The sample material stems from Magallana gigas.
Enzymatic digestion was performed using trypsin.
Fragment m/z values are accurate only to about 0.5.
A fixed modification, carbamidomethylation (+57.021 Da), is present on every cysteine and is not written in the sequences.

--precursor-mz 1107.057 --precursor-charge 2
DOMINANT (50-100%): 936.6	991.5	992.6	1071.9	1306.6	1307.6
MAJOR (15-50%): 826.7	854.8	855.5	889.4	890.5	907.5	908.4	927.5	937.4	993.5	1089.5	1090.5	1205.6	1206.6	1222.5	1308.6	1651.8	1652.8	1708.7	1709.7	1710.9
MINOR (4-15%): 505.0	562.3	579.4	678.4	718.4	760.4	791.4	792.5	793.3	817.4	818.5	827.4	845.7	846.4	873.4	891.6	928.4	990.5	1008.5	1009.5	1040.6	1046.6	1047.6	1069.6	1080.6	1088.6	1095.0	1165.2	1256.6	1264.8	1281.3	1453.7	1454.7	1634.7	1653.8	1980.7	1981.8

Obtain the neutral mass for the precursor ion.
2212.099 Da; that is (m/z − 1.00728) times 2.

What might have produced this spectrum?
DLLYGPTFTVDPTDVTMISK (0.99)

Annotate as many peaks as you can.
936.6 (y17²⁺), 1306.6 (y12), 991.5 (y9), 1307.6 (y12 13C), 992.6 (y9 13C), 1205.6 (y11), 1708.7 (y16), 1089.5 (b10-H2O or y10-NH3), 826.7 (y15²⁺), 907.5 (b8), 1651.8 (y15), 1709.7 (y16 13C), 854.8 (y16²⁺), 1206.6 (y11 13C), 889.4 (b8-H2O), 1652.8 (y15 13C), 1222.5 (b11), 908.4 (b8 13C), 927.5 (y17-H2O²⁺), 1453.7 (y13), 1454.7 (y13 13C), 817.4 (y15-H2O²⁺), 1008.5 (b9), 1634.7 (b15), 1040.6 (y19-H2O²⁺), 579.4 (y5), 990.5 (b9-H2O), 562.3 (b5), 1009.5 (b9 13C), 678.4 (y6), 793.3 (y7), 718.4 (y13-H2O²⁺), 760.4 (b7)

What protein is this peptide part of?
Contactin (A0A8W8NK61), residues 204 to 223; number of other genes with the same peptide: 1.

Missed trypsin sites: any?
No missed cleavages.

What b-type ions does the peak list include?
b5, b7, b8, b9, b11 and b15.